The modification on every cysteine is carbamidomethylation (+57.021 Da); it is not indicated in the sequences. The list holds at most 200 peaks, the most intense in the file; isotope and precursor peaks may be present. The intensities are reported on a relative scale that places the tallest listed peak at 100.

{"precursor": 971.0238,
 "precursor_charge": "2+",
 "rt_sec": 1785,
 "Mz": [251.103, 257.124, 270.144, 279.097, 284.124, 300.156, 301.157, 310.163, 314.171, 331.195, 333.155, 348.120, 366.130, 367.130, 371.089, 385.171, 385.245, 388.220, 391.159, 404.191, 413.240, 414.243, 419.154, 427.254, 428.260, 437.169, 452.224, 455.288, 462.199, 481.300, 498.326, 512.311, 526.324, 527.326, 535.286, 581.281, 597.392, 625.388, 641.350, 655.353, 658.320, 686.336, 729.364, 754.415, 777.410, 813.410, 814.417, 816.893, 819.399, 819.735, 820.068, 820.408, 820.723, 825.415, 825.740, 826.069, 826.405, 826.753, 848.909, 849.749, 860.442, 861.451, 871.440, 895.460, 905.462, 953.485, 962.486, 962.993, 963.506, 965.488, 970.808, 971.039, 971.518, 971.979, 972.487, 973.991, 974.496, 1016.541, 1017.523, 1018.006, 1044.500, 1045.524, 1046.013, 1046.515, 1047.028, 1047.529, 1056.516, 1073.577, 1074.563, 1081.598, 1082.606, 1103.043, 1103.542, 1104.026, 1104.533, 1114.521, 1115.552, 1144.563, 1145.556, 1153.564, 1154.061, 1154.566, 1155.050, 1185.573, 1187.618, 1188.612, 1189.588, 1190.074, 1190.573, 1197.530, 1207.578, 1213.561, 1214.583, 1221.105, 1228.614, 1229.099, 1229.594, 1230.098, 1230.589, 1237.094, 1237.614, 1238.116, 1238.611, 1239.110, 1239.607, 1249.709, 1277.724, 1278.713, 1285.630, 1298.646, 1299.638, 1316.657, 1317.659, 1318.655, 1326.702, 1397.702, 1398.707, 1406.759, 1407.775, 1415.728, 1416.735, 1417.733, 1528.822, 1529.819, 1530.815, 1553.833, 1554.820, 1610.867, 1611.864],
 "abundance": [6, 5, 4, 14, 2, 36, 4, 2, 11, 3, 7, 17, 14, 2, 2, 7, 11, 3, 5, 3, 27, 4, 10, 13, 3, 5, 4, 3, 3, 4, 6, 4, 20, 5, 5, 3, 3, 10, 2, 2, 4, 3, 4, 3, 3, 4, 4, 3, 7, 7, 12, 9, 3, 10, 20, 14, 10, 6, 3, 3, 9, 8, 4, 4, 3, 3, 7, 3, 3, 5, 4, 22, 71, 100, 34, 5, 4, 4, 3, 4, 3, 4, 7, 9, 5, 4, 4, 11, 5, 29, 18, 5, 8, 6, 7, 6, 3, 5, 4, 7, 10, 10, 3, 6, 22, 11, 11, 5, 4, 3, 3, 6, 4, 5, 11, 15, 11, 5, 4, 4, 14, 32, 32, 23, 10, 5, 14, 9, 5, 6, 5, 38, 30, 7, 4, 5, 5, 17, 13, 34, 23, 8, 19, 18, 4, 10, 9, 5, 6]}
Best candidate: VAEILVENGRPVEFGQAL
Est. probability: 99%
Competing matches: -
Elemental formula: C87H141N23O27
Precursor mass error: -1.9 ppm
Explained intensity: 39%
Bond coverage: 13 of 17
Measured neutral mass: 1940.033 Da
Residues the ladder does not order: V1-E3, P11-V12, Q16-A17
Peaks accounted for:
257.12  internal GQA
300.16  b3
301.16  b3 M+1
314.17  y3-NH3
331.20  y3
333.16  internal FGQ
385.25  a4
388.22  y4
404.19  internal FGQA
413.24  b4
414.24  b4 M+1
427.25  internal AEIL
428.26  internal AEIL M+1
455.29  internal EILV
462.20  internal EFGQ
498.33  a5
526.32  b5
527.33  b5 M+1
535.29  y5
625.39  b6
658.32  internal PVEFGQ
777.41  b14++
860.44  y8
861.45  y8 M+1
905.46  b17++
1016.54  y9
1073.58  y10
1081.60  b10
1082.61  b10 M+1
1187.62  y11
1188.61  y11 M+1
1277.72  b12
1298.65  y12-H2O
1299.64  y12-H2O M+1
1316.66  y12
1317.66  y12 M+1
1318.66  y12 M+2
1397.70  y13-H2O
1398.71  y13-NH3
1406.76  b13
1415.73  y13
1416.74  y13 M+1
1417.73  y13 M+2
1528.82  y14
1529.82  y14 M+1
1530.82  y14 M+2
1553.83  b14
1610.87  b15
1611.86  b15 M+1

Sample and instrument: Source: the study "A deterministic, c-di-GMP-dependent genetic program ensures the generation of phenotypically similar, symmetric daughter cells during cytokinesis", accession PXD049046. The biological source of the sample is Myxococcus xanthus. Sample conditions: material: cells; treatment: biotin 100 µM and cephalexin 35 µg/ml; time: 4 h; medium: 1% CTT liquid medium; extract: streptavidin enrichment of biotinylated proteins, on-bead tryptic digest. Digestion enzyme: trypsin. Fragmentation by HCD; spectra measured on Orbitrap Exploris 480.